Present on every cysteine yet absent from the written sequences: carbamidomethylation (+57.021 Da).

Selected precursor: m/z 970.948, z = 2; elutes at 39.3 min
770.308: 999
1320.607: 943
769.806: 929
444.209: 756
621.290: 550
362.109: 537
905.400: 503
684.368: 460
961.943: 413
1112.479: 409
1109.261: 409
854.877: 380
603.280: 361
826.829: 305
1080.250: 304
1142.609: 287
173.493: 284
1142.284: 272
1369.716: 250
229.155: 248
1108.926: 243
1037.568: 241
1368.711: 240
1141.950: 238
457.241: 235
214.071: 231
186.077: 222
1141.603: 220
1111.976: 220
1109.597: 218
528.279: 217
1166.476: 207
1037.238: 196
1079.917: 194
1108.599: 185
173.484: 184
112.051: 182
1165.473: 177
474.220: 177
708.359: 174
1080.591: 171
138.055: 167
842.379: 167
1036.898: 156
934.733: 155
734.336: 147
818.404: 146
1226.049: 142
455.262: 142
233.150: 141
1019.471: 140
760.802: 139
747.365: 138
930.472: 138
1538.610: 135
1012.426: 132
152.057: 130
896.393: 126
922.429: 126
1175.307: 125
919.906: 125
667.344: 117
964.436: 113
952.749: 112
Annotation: 233.150 [y2]; 1019.471 [y9]; 1320.607 [y12]; 734.336 [y13++]; 842.379 [y15++]; 474.220 [b5]; 621.290 [b6]; 922.429 [b9]; 854.877 [b16++]; 905.400 [b17++]; 603.280 [b6-H2O]; 896.393 [b17-H2O++]; 961.943 [parent-H2O++]
Ranked matches: {"GTVTDFPGFDERADAETL": "70%"}

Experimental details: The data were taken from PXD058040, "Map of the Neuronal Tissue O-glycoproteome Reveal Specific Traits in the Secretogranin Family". Species of origin: Homo sapiens. The sample: strain: SH-SY5Y; material: conditioned culture medium (secretome); genotype: wild type; medium: serum-free RPMI. Proteolytic enzyme: trypsin. The peptide ions were fragmented by HCD; the mass spectrometer was Orbitrap Fusion.